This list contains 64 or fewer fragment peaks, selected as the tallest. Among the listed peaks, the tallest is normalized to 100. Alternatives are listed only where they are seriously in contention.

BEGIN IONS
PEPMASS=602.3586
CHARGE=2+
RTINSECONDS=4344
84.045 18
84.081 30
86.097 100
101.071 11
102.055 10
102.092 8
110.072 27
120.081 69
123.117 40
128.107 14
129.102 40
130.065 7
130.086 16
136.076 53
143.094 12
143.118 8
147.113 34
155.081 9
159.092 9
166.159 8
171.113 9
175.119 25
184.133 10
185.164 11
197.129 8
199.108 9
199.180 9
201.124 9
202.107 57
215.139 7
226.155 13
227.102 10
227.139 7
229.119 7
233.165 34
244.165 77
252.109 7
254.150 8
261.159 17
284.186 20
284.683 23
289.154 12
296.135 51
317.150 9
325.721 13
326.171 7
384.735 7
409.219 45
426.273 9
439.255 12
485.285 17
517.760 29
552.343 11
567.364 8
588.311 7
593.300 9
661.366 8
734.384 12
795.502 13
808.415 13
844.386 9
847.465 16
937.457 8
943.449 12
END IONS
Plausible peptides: {"TH(+57.02)LPIDLLPK": "50%", "(+57.02)-THLPIDLLPK": "20%"}
Measured neutral mass: 1202.703 Da
Interpreted peaks for the leading candidate:
84.081,immonium K-NH3
86.097,immonium L/I
110.072,immonium H
129.102,y1-H2O
130.086,y1-NH3
147.113,y1
226.155,y2-H2O
227.139,y2-NH3
244.165,y2
296.135,b2
326.171,int PID
409.219,b3
439.255,int LPID
552.343,int PIDLL
734.384,b6
795.502,y7
847.465,b7

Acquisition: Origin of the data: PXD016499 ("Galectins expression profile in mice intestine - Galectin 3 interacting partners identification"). Origin (species): Mus musculus. Conditions of this sample: strain: C57BL/6; material: jejunum enterocytes. Proteins were proteolysed with trypsin. The fragments were produced by HCD.